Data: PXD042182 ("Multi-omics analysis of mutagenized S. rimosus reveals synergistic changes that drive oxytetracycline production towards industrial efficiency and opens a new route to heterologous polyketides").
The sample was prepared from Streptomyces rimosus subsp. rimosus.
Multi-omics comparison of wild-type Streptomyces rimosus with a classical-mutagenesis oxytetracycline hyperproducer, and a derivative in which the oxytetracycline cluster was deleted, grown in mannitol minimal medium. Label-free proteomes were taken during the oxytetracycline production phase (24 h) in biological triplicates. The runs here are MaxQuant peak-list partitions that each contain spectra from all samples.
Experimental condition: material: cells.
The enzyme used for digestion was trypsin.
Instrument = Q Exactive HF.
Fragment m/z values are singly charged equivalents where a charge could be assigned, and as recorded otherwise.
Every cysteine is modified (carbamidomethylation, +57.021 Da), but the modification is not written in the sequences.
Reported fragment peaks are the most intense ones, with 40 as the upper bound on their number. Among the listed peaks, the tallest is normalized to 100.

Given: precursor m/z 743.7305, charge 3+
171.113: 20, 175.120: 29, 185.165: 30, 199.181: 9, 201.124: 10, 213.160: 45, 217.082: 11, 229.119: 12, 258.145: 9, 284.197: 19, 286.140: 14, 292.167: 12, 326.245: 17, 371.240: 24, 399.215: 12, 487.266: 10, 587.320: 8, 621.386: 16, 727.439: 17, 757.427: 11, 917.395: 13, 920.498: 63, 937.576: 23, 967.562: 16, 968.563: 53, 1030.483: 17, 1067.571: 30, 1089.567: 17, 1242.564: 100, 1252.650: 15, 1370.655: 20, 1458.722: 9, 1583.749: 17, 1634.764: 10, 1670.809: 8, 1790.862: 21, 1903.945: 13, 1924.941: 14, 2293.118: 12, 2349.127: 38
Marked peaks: 175.120 y1; 487.266 y5; 917.395 y9; 1030.483 y10; 1242.564 y12; 1370.655 y13; 1634.764 y15; 1790.862 y17; 1903.945 y18; 213.160 b2; 326.245 b3; 185.165 a2; 258.145 internal GVT; 284.197 internal LLG; 286.140 internal DIG
ID: VLLLGVTYKPDIGDEEGSPAR (0.99)
Theoretical neutral mass: 2228.1689 Da
Precursor mass error: +0.4 ppm
Intensity explained: 43%
Bond coverage: 10 of 20
Source protein: UDP-N-acetyl-D-glucosamine 6-dehydrogenase (wbpA, A0ABY3Z4C9)
Stretches of unproven order: V1-L2, G5-V6, T7-Y8, P10-D11, G13-E16, G17-A20